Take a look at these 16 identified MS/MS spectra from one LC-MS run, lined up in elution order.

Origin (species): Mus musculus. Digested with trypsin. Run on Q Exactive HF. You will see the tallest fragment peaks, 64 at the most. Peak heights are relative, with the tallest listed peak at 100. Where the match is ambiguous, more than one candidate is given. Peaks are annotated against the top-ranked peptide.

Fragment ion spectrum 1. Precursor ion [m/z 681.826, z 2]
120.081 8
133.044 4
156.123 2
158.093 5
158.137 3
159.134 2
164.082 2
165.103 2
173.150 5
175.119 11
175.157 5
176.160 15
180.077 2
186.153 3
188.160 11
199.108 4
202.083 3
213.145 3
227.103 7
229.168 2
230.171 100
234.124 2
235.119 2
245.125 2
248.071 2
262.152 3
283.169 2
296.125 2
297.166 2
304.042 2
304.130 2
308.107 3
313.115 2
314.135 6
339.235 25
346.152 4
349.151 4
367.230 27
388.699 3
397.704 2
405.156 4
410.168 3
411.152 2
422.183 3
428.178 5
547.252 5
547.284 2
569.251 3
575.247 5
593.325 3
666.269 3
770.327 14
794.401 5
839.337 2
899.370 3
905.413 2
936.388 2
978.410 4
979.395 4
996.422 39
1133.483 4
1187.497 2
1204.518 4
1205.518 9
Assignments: 175.119 -> y1 | 262.152 -> y2 | 422.183 -> y3 | 569.251 -> y4 | 770.327 -> y6 | 899.370 -> y7 | 996.422 -> y8 | 367.230 -> b1 | 593.325 -> b3 | 794.401 -> b5 | 397.704 -> b5^2 | 158.093 -> y1-17 | 245.125 -> y2-17 | 405.156 -> y3-17 | 666.269 -> y5-17 | 978.410 -> y8-18 | 979.395 -> y8-17 | 388.699 -> b5-18^2 | 339.235 -> a1 | 296.125 -> int. PES-18 | 314.135 -> int. PES | 349.151 -> int. SNF | 428.178 -> int. PESN | 575.247 -> int. PESNF | 120.081 -> F immonium | 133.044 -> C(cam) immonium | 230.171 -> intact tag
Top hit: [TMT6plex]-HPESNFC[Carbamidomethyl]SR
Match probability: 99%

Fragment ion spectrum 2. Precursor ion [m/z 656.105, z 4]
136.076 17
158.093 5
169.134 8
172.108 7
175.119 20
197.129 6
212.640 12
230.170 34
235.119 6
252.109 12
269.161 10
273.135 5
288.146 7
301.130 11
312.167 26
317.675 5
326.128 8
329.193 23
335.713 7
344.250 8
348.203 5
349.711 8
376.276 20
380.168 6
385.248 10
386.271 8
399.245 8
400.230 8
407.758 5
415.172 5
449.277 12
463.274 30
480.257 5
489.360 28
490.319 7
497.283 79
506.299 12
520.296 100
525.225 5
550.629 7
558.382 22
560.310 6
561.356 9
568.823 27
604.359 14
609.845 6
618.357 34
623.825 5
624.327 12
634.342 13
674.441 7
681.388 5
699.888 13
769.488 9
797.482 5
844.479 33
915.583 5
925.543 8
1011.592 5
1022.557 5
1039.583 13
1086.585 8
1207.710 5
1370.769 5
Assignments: 175.119 -> y1 | 329.193 -> y3 | 400.230 -> y4 | 497.283 -> y5 | 634.342 -> y6 | 317.675 -> y6^2 | 844.479 -> y8 | 1086.585 -> y10 | 386.271 -> b1 | 349.711 -> b5^2 | 797.482 -> b6 | 399.245 -> b6^2 | 925.543 -> b7 | 463.274 -> b7^2 | 1039.583 -> b8 | 520.296 -> b8^2 | 568.823 -> b9^2 | 618.357 -> b10^2 | 699.888 -> b11^2 | 550.629 -> b13^3 | 158.093 -> y1-17 | 312.167 -> y3-17 | 480.257 -> y5-17 | 681.388 -> b5-17 | 1022.557 -> b8-17 | 560.310 -> b9-17^2 | 609.845 -> b10-17^2 | 769.488 -> a6 | 1011.592 -> a8 | 169.134 -> int. PV-28 | 197.129 -> int. PV | 235.119 -> int. HP | 252.109 -> int. HN | 273.135 -> int. YH-28 | 301.130 -> int. YH | 348.203 -> int. PLH | 380.168 -> int. HNQ | 415.172 -> int. YHN | 136.076 -> Y immonium | 230.170 -> intact tag
Top hit: [TMT6plex]-RPAGSVQNPVYHNQPLHPAPGR
Match probability: 99%

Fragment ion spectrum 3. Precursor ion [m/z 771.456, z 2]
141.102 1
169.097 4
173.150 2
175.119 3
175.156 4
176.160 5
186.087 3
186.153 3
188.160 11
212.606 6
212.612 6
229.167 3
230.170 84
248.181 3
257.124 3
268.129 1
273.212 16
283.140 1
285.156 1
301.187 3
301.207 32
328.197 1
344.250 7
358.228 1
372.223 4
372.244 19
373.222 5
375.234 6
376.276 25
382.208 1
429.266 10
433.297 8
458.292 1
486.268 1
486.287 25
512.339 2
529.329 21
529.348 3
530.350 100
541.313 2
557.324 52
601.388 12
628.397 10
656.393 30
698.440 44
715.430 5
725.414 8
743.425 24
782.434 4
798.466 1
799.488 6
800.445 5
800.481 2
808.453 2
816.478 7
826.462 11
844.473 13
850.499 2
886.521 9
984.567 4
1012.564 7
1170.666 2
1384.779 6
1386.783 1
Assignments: 376.276 -> y1 | 433.297 -> y2 | 530.350 -> y3 | 601.388 -> y4 | 698.440 -> y5 | 799.488 -> y6 | 886.521 -> y7 | 1170.666 -> y11 | 301.207 -> b1 | 372.244 -> b2 | 429.266 -> b3 | 486.287 -> b4 | 557.324 -> b5 | 656.393 -> b6 | 743.425 -> b7 | 844.473 -> b8 | 1012.564 -> b10 | 512.339 -> y3-18 | 725.414 -> b7-18 | 826.462 -> b8-18 | 273.212 -> a1 | 344.250 -> a2 | 458.292 -> a4 | 529.329 -> a5 | 628.397 -> a6 | 715.430 -> a7 | 816.478 -> a8 | 984.567 -> a10 | 141.102 -> int. PA-28 | 169.097 -> int. PA | 186.087 -> int. AGG | 257.124 -> int. AGGA | 285.156 -> int. GGAV | 230.170 -> intact tag
Top hit: [TMT6plex]-AAGGAVSTPAPGK[TMT6plex]
Match probability: 99%

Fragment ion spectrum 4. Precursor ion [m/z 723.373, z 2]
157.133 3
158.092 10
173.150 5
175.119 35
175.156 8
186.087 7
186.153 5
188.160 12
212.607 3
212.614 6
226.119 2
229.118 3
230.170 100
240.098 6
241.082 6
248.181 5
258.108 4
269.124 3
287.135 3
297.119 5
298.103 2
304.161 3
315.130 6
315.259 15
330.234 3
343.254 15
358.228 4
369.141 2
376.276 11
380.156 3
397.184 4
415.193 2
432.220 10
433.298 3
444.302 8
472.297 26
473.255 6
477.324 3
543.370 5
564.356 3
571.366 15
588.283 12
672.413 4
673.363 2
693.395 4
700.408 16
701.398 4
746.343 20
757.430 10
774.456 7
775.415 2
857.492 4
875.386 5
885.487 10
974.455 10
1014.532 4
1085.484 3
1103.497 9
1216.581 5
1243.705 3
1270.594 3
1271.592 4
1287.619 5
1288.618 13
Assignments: 175.119 -> y1 | 304.161 -> y2 | 432.220 -> y3 | 746.343 -> y6 | 875.386 -> y7 | 974.455 -> y8 | 1103.497 -> y9 | 343.254 -> b1 | 472.297 -> b2 | 571.366 -> b3 | 700.408 -> b4 | 757.430 -> b5 | 885.487 -> b6 | 1014.532 -> b7 | 158.092 -> y1-17 | 287.135 -> y2-17 | 415.193 -> y3-17 | 1085.484 -> y9-18 | 315.259 -> a1 | 444.302 -> a2 | 543.370 -> a3 | 672.413 -> a4 | 857.492 -> a6 | 186.087 -> int. GQ | 229.118 -> int. EV | 240.098 -> int. QE-18 | 258.108 -> int. QE | 297.119 -> int. EGQ-18 | 315.130 -> int. EGQ | 230.170 -> intact tag
Top hit: [TMT6plex]-LEVEGQEQER
Match probability: 99%

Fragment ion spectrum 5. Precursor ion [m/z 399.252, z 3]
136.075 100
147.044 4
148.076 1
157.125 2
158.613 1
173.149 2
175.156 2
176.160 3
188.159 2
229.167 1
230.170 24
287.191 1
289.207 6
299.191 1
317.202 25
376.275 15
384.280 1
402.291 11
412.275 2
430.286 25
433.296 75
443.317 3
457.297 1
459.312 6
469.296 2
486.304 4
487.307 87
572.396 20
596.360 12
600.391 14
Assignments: 376.275 -> y1 | 433.296 -> y2 | 596.360 -> y3 | 317.202 -> b1 | 430.286 -> b2 | 487.307 -> b3 | 600.391 -> b4 | 412.275 -> b2-18 | 469.296 -> b3-18 | 289.207 -> a1 | 402.291 -> a2 | 459.312 -> a3 | 572.396 -> a4 | 136.075 -> Y immonium | 230.170 -> intact tag
Top hit: [TMT6plex]-SLGLYGK[TMT6plex]
Match probability: 99%

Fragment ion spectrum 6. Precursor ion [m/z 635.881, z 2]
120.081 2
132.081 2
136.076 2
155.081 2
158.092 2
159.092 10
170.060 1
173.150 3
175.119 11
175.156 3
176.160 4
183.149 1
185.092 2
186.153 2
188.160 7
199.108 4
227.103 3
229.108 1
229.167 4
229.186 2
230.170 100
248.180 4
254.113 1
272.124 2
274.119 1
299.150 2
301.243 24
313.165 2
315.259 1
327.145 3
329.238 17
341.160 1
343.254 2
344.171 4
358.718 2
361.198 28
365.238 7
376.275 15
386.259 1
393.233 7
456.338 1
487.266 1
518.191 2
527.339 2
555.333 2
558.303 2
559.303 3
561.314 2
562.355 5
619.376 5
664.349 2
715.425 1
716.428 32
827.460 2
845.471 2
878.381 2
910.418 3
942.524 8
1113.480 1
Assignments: 376.275 -> y1 | 562.355 -> y2 | 619.376 -> y3 | 716.428 -> y4 | 358.718 -> y4^2 | 845.471 -> y5 | 942.524 -> y6 | 329.238 -> b1 | 555.333 -> b3 | 827.460 -> y5-18 | 301.243 -> a1 | 527.339 -> a3 | 341.160 -> int. PGW | 159.092 -> W immonium | 230.170 -> intact tag
Top hit: [TMT6plex]-VPEPGWK[TMT6plex]
Match probability: 99%

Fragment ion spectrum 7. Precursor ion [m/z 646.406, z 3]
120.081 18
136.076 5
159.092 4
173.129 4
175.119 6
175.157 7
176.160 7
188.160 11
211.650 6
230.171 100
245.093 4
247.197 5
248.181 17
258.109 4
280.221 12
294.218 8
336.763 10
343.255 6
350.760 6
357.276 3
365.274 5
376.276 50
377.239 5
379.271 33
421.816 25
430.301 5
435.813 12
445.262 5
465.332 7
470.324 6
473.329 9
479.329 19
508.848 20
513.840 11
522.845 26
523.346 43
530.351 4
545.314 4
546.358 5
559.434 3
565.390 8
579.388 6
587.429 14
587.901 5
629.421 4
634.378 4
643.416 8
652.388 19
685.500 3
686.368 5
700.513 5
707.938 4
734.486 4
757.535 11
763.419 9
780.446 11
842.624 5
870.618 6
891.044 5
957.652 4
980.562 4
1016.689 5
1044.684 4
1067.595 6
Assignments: 376.276 -> y1 | 523.346 -> y2 | 652.388 -> y3 | 780.446 -> y4 | 980.562 -> y6 | 1067.595 -> y7 | 587.429 -> b1 | 294.218 -> b1^2 | 700.513 -> b2 | 350.760 -> b2^2 | 757.535 -> b3 | 379.271 -> b3^2 | 870.618 -> b4 | 435.813 -> b4^2 | 957.652 -> b5 | 479.329 -> b5^2 | 1044.684 -> b6 | 522.845 -> b6^2 | 579.388 -> b7^2 | 643.416 -> b8^2 | 707.938 -> b9^2 | 634.378 -> y3-18 | 763.419 -> y4-17 | 470.324 -> b5-18^2 | 513.840 -> b6-18^2 | 559.434 -> a1 | 842.624 -> a4 | 1016.689 -> a6 | 258.109 -> int. QE | 120.081 -> F immonium | 230.171 -> intact tag
Top hit: [TMT6plex]-K[TMT6plex]LGISSLQEFK[TMT6plex]
Match probability: 99%

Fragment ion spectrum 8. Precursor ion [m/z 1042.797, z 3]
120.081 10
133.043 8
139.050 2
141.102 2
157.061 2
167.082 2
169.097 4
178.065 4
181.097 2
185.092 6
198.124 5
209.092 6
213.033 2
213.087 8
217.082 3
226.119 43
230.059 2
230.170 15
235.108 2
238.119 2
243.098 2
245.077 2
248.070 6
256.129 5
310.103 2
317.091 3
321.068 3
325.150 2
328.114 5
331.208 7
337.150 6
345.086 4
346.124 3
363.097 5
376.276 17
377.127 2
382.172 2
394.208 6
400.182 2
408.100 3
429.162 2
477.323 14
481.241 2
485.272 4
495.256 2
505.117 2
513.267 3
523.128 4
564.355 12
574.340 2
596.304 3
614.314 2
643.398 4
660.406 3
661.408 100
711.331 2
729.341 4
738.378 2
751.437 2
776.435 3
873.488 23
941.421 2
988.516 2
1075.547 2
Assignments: 376.276 -> y1 | 477.323 -> y2 | 564.355 -> y3 | 661.408 -> y4 | 331.208 -> y4^2 | 776.435 -> y5 | 873.488 -> y6 | 988.516 -> y7 | 1075.547 -> y8 | 243.098 -> b2 | 643.398 -> y4-18 | 141.102 -> int. PA-28 | 167.082 -> int. PS-18 | 169.097 -> int. PA | 185.092 -> int. PS | 198.124 -> int. PQ-28 | 213.087 -> int. DP | 217.082 -> int. TD | 226.119 -> int. PQ | 230.059 -> int. SC[Carbamidomethyl]-18 | 235.108 -> int. FS | 238.119 -> int. PAS-18 | 245.077 -> int. DE | 248.070 -> int. SC[Carbamidomethyl] | 256.129 -> int. PAS | 321.068 -> int. C[Carbamidomethyl]C[Carbamidomethyl] | 328.114 -> int. DPD | 345.086 -> int. C[Carbamidomethyl]SD-18 | 346.124 -> int. TDE | 363.097 -> int. C[Carbamidomethyl]SD | 394.208 -> int. PQPA | 400.182 -> int. PASSG | 408.100 -> int. SC[Carbamidomethyl]C[Carbamidomethyl] | 481.241 -> int. PQPAS | 513.267 -> int. PASSGL | 523.128 -> int. C[Carbamidomethyl]C[Carbamidomethyl]SD | 120.081 -> F immonium | 133.043 -> C(cam) immonium | 230.170 -> intact tag
Top hit: [Acetyl]-AEPQPASSGLTDETAFSC[Carbamidomethyl]C[Carbamidomethyl]SDPDPSTK[TMT6plex]
Match probability: 90%

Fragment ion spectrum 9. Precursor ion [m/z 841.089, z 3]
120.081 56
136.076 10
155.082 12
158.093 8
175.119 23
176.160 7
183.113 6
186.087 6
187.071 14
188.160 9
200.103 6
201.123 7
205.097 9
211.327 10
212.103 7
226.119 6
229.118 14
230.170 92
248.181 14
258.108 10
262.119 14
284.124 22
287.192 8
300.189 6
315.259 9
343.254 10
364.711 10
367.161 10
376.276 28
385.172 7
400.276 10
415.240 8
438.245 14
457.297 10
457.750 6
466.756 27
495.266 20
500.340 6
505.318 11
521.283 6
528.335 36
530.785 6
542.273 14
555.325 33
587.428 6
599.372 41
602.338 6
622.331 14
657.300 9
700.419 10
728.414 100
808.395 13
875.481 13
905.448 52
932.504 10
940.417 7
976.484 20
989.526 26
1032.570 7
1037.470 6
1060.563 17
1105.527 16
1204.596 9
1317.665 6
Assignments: 175.119 -> y1 | 521.283 -> y4 | 622.331 -> y5 | 808.395 -> y7 | 905.448 -> y8 | 976.484 -> y9 | 1105.527 -> y10 | 1204.596 -> y11 | 287.192 -> b1 | 400.276 -> b2 | 457.297 -> b3 | 528.335 -> b4 | 599.372 -> b5 | 728.414 -> b6 | 875.481 -> b7 | 932.504 -> b8 | 989.526 -> b9 | 1060.563 -> b10 | 1317.665 -> b13 | 158.093 -> y1-17 | 500.340 -> a4 | 700.419 -> a6 | 1032.570 -> a10 | 155.082 -> int. PG | 186.087 -> int. GGA | 187.071 -> int. GE | 200.103 -> int. AQ | 201.123 -> int. EV-28 | 205.097 -> int. FG | 226.119 -> int. APG | 229.118 -> int. EV | 258.108 -> int. AGE | 262.119 -> int. FGG | 284.124 -> int. PGE | 385.172 -> int. PGET | 120.081 -> F immonium | 230.170 -> intact tag
Top hit: [TMT6plex]-GLGAAEFGGAAGEVEAPGETFAQR
Match probability: 99%

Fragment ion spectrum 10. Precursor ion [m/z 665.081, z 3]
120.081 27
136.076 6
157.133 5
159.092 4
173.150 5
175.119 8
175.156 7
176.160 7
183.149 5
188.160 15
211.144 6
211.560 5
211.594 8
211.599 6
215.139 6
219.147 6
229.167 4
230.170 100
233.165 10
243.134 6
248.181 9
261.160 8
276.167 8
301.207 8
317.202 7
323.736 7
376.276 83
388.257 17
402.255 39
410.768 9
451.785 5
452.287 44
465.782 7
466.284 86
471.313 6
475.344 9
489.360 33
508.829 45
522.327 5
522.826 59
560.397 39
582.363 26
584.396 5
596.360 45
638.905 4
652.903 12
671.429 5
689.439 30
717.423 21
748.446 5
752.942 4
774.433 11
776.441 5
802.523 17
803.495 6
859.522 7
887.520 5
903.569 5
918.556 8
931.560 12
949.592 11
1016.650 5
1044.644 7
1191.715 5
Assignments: 376.276 -> y1 | 489.360 -> y2 | 560.397 -> y3 | 689.439 -> y4 | 802.523 -> y5 | 949.592 -> y6 | 317.202 -> b1 | 803.495 -> b3 | 402.255 -> b3^2 | 931.560 -> b4 | 466.284 -> b4^2 | 1044.644 -> b5 | 522.826 -> b5^2 | 1191.715 -> b6 | 596.360 -> b6^2 | 652.903 -> b7^2 | 717.423 -> b8^2 | 752.942 -> b9^2 | 671.429 -> y4-18 | 903.569 -> a4 | 1016.650 -> a5 | 215.139 -> int. LE-28 | 233.165 -> int. LF-28 | 243.134 -> int. LE | 261.160 -> int. LF | 120.081 -> F immonium | 230.170 -> intact tag
Top hit: [TMT6plex]-SK[TMT6plex]EQLFLEALK[TMT6plex]
Match probability: 99%

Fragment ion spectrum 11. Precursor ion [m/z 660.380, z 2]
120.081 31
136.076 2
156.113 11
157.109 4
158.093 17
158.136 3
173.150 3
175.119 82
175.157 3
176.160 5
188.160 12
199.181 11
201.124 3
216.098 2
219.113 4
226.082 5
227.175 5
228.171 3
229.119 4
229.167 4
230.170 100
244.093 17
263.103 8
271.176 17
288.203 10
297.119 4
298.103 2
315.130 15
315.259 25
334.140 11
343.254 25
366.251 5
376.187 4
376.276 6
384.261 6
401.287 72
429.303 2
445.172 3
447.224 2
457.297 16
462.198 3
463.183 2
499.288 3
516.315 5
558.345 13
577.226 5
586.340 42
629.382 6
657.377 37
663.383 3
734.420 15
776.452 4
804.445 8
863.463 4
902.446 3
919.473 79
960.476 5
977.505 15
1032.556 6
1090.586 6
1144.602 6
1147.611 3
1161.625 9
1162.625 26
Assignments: 175.119 -> y1 | 288.203 -> y2 | 401.287 -> y3 | 516.315 -> y4 | 663.383 -> y5 | 734.420 -> y6 | 863.463 -> y7 | 977.505 -> y8 | 343.254 -> b1 | 457.297 -> b2 | 586.340 -> b3 | 657.377 -> b4 | 804.445 -> b5 | 919.473 -> b6 | 1032.556 -> b7 | 157.109 -> y1-18 | 158.093 -> y1-17 | 271.176 -> y2-17 | 384.261 -> y3-17 | 499.288 -> y4-17 | 960.476 -> y8-17 | 902.446 -> b6-17 | 315.259 -> a1 | 429.303 -> a2 | 558.345 -> a3 | 629.382 -> a4 | 776.452 -> a5 | 199.181 -> int. LL-28 | 201.124 -> int. DL-28 | 216.098 -> int. NE-28 | 219.113 -> int. AF | 226.082 -> int. NE-18 | 227.175 -> int. LL | 229.119 -> int. DL | 244.093 -> int. NE | 263.103 -> int. FD | 297.119 -> int. NEA-18 | 315.130 -> int. NEA | 334.140 -> int. AFD | 376.187 -> int. FDL | 447.224 -> int. AFDL | 462.198 -> int. NEAF | 463.183 -> int. EAFD | 120.081 -> F immonium | 230.170 -> intact tag
Top hit: [TMT6plex]-INEAFDLLR
Match probability: 99%

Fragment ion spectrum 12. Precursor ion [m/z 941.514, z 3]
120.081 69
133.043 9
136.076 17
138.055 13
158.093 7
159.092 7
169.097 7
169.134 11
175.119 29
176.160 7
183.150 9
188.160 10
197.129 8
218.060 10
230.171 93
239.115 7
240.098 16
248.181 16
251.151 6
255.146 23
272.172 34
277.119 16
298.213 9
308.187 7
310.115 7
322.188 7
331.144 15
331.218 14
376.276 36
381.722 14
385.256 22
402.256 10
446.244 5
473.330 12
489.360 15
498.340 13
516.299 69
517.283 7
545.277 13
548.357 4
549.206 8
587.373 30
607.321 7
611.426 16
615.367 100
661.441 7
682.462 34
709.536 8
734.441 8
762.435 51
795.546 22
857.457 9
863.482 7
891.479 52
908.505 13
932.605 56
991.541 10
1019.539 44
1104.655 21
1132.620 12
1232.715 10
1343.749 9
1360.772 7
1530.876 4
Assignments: 175.119 -> y1 | 272.172 -> y2 | 385.256 -> y3 | 498.340 -> y4 | 611.426 -> y5 | 682.462 -> y6 | 795.546 -> y7 | 932.605 -> y8 | 1104.655 -> y10 | 1232.715 -> y11 | 1360.772 -> y12 | 1530.876 -> y14 | 331.218 -> b1 | 402.256 -> b2 | 516.299 -> b3 | 615.367 -> b4 | 762.435 -> b5 | 891.479 -> b6 | 1019.539 -> b7 | 1132.620 -> b8 | 158.093 -> y1-17 | 255.146 -> y2-17 | 1343.749 -> y12-17 | 587.373 -> a4 | 734.441 -> a5 | 863.482 -> a6 | 991.541 -> a7 | 218.060 -> int. C[Carbamidomethyl]G | 251.151 -> int. HL | 277.119 -> int. FE | 298.213 -> int. LAL | 310.115 -> int. GDH | 322.188 -> int. HLA | 331.144 -> int. IC[Carbamidomethyl]G | 120.081 -> F immonium | 133.043 -> C(cam) immonium | 230.171 -> intact tag
Top hit: [TMT6plex]-TANVFEQIC[Carbamidomethyl]GLQQGDHLALILPR
Match probability: 99%

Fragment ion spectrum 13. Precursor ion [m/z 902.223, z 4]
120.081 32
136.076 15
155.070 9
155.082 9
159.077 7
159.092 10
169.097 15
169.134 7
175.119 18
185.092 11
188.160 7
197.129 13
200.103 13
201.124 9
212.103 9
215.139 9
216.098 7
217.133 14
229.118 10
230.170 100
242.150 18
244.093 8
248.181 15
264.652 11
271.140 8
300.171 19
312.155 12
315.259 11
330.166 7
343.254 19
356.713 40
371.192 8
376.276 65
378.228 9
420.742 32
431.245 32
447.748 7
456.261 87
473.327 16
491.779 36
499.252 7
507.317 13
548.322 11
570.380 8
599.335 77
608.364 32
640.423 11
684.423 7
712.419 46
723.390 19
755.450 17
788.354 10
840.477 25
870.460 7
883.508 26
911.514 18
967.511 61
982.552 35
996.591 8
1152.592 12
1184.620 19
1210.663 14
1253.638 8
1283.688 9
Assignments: 376.276 -> y1 | 507.317 -> y2 | 608.364 -> y3 | 723.390 -> y4 | 870.460 -> y5 | 967.511 -> y6 | 1152.592 -> y8 | 1253.638 -> y9 | 431.245 -> b2 | 599.335 -> b4 | 712.419 -> b5 | 840.477 -> b6 | 911.514 -> b7 | 982.552 -> b8 | 1210.663 -> b10 | 684.423 -> a5 | 200.103 -> int. AGA | 216.098 -> int. GGT | 271.140 -> int. QAA | 312.155 -> int. DLT-18 | 330.166 -> int. DLT | 371.192 -> int. AAID | 120.081 -> F immonium | 230.170 -> intact tag
Top hit: [TMT6plex]-SNPAIQAAIDLTAGAAGGTAC[Carbamidomethyl]VLTGQPFDTMK[TMT6plex]
Match probability: 90%

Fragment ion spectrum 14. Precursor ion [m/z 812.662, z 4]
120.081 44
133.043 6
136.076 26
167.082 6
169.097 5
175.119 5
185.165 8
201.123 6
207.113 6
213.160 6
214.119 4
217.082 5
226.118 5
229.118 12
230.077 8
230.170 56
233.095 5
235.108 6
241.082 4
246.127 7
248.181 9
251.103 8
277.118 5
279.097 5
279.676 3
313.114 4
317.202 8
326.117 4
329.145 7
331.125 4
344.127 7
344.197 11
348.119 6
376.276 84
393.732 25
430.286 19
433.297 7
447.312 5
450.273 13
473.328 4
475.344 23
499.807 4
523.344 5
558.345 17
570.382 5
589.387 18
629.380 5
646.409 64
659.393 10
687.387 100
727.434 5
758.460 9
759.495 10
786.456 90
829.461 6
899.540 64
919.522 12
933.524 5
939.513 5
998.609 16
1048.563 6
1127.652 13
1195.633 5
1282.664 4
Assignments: 376.276 -> y1 | 475.344 -> y2 | 589.387 -> y3 | 646.409 -> y4 | 759.495 -> y5 | 919.522 -> y6 | 1048.563 -> y7 | 1195.633 -> y8 | 1282.664 -> y9 | 317.202 -> b1 | 430.286 -> b2 | 558.345 -> b3 | 687.387 -> b4 | 786.456 -> b5 | 899.540 -> b6 | 998.609 -> b7 | 1127.652 -> b8 | 629.380 -> y4-17 | 659.393 -> a4 | 758.460 -> a5 | 185.165 -> int. VL-28 | 201.123 -> int. EV-28 | 207.113 -> int. SF-28 | 213.160 -> int. VL | 214.119 -> int. NV | 217.082 -> int. TD | 229.118 -> int. EV | 230.077 -> int. DGG | 233.095 -> int. MT | 235.108 -> int. SF | 251.103 -> int. YS | 277.118 -> int. FE | 279.097 -> int. DY | 329.145 -> int. DGGV | 331.125 -> int. TDGG | 120.081 -> F immonium | 133.043 -> C(cam) immonium | 136.076 -> Y immonium | 230.170 -> intact tag
Top hit: [TMT6plex]-SIQEVLVEMTDGGVDYSFEC[Carbamidomethyl]IGNVK[TMT6plex]
Match probability: 99%

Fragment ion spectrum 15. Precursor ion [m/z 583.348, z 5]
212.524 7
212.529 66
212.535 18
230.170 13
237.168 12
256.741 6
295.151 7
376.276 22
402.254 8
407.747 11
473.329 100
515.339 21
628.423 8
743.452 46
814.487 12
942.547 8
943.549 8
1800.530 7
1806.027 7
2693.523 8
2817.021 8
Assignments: 376.276 -> y1 | 473.329 -> y2 | 237.168 -> y2^2 | 402.254 -> b2 | 515.339 -> b3 | 628.423 -> b4 | 743.452 -> b5 | 814.487 -> b6 | 942.547 -> b8 | 230.170 -> intact tag | 943.549 -> b8 isotope
Top hit: [TMT6plex]-TALLDAAGVASLLTTAEAVVTEIPK[TMT6plex]
Match probability: 90%

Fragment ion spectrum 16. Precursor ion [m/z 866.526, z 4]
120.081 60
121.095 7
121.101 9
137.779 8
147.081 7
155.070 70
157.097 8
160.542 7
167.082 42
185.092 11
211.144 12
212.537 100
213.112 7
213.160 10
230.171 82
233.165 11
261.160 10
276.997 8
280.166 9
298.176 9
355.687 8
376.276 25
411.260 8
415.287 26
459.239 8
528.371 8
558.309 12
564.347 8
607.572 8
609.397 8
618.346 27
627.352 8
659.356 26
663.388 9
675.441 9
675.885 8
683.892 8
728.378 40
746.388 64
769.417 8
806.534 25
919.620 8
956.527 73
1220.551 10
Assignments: 806.534 -> y5 | 919.620 -> y6 | 459.239 -> b2 | 558.309 -> b3 | 659.356 -> b4 | 746.388 -> b5 | 956.527 -> b7 | 728.378 -> b5-18 | 280.166 -> int. SPL-18 | 298.176 -> int. SPL | 411.260 -> int. LPSL | 528.371 -> int. LGK[TMT6plex] | 609.397 -> int. PSLLVV | 675.441 -> int. FLGK[TMT6plex] | 120.081 -> F immonium | 230.171 -> intact tag
Top hit: [TMT6plex]-DNVTSPLPSLLVVIAAIFIGFFLGK[TMT6plex]FIL
Match probability: 90%